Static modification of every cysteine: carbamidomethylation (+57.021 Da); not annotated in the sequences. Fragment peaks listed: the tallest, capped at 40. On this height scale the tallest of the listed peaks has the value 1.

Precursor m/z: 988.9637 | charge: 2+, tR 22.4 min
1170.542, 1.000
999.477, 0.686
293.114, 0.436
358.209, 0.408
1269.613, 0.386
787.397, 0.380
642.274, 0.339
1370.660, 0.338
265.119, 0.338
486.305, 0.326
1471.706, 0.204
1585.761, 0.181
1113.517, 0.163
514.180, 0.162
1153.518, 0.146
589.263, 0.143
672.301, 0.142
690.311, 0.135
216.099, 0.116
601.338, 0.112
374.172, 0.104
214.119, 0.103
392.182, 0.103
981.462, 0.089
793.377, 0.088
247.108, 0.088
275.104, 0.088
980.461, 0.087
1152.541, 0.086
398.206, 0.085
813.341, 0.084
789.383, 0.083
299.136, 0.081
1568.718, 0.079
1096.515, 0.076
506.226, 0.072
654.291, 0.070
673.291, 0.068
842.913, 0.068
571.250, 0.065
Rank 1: EYVNTTVGNPDGEDKPNK
Confidence in the match: very high, 99%
Lower-ranked matches: none in contention
Monoisotopic mass: 1975.9123 Da; Precursor error: +0.3 ppm; Bond coverage: 12 of 17; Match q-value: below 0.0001; Residues the ladder does not order: E1-Y2, P10-D11, G12-E13, P16-K18
Ion assignments: 358.209 is y3 +PNK | 486.305 is y4 +K | 601.338 is y5 +D | 787.397 is y7 +GE | 999.477 is y9 +PD | 1113.517 is y10 +N | 1170.542 is y11 +G | 1269.613 is y12 +V | 1370.660 is y13 +T | 1471.706 is y14 +T | 1585.761 is y15 +N | 793.377 is y15(2+) | 842.913 is y16(2+) +V | 293.114 is b2 +EY | 392.182 is b3 +V | 506.226 is b4 +N | 981.462 is y9-18 | 1152.541 is y11-18 | 1153.518 is y11-17 | 1568.718 is y15-17 | 275.104 is b2-18 | 374.172 is b3-18 | 589.263 is b5-18 | 690.311 is b6-18 | 789.383 is b7-18 | 265.119 is a2 | 980.461 is p-17(2+) | 214.119 is VN internal | 216.099 is NT internal | 514.180 is PDGED internal | 642.274 is PDGEDK internal

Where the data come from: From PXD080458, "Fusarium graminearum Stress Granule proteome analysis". organism=Fusarium graminearum. Digestion protease: trypsin. Data acquired on Q Exactive.